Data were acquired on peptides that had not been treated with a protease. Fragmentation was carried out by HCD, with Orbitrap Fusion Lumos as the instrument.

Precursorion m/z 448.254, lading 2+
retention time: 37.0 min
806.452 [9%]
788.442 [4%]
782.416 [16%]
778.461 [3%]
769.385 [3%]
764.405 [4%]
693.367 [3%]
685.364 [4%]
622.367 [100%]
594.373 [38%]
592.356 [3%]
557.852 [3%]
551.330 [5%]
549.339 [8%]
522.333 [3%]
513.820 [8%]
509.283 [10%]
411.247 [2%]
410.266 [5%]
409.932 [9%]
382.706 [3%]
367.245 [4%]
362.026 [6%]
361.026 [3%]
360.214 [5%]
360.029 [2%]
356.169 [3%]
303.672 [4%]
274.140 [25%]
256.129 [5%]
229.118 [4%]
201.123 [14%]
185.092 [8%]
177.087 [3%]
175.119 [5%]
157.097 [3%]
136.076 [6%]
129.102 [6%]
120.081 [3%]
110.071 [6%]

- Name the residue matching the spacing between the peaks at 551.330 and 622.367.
  Spacing 71.037 -> alanine (A), residue mass 71.037.

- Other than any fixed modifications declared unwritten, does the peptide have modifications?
  The answer is no.

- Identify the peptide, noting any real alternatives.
  #1 LPRPSAPSA - secure

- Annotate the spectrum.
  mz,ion
177.087,y2
274.140,y3
685.364,y7
782.416,y8
367.245,b3
551.330,b5
622.367,b6
360.214,b7++
806.452,b8
256.129,y3-H2O
764.405,y8-H2O
382.706,y8-H2O++
788.442,b8-H2O
594.373,a6
778.461,a8
157.097,internal PS-CO
185.092,internal PS
509.283,internal PRPSA

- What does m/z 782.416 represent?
  The ion at m/z 782.416 is y8, corresponding to the last 8 residues (PRPSAPSA), charge 1+.